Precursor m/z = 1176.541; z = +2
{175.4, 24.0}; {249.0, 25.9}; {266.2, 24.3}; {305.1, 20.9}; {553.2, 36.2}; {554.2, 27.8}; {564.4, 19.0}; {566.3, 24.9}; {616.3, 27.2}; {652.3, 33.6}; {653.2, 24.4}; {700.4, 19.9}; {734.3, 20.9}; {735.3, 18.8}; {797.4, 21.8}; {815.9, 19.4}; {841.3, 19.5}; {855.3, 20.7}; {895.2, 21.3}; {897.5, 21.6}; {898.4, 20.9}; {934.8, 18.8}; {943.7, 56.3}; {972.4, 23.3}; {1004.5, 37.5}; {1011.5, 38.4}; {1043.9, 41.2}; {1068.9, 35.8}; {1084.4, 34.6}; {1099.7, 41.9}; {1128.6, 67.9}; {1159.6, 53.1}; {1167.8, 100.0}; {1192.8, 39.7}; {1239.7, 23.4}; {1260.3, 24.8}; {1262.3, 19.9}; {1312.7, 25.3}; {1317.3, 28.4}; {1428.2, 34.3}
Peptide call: no confident match
Observed mass: 2351.067 Da

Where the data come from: The digestion used trypsin. The mass spectrometer used was Orbitrap Fusion, with HCD as the fragmentation method. Fragment masses are of low resolution, good to about 0.5 m/z.